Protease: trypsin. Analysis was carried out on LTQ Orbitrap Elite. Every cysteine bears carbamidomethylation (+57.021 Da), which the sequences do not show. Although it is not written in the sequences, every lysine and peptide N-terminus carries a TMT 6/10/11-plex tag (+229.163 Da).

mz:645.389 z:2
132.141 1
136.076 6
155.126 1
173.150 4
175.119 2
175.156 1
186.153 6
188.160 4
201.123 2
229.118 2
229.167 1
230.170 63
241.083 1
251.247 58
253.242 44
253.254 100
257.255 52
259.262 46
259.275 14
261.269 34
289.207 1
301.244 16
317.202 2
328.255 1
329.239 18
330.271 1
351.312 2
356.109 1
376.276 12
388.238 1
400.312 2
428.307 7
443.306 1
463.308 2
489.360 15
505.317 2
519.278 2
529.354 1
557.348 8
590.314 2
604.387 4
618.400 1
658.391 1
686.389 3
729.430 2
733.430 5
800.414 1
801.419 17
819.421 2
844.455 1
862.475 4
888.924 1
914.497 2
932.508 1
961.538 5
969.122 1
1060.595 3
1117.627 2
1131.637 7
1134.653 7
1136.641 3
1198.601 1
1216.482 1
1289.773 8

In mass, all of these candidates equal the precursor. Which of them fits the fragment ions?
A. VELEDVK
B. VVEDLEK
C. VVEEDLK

C. Matched b and y ion counts: 4 for A, 10 for B and 12 for C.

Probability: 99%
Matched peaks: y1 376.276, y2 489.360, y3 604.387, y4 733.430, y5 862.475, y6 961.538, b1 329.239, b2 428.307, b3 557.348, b4 686.389, b5 801.419, b6 914.497, y5-H2O 844.455, a1 301.244, a2 400.312, a3 529.354, prec 1289.773, whole tag 230.170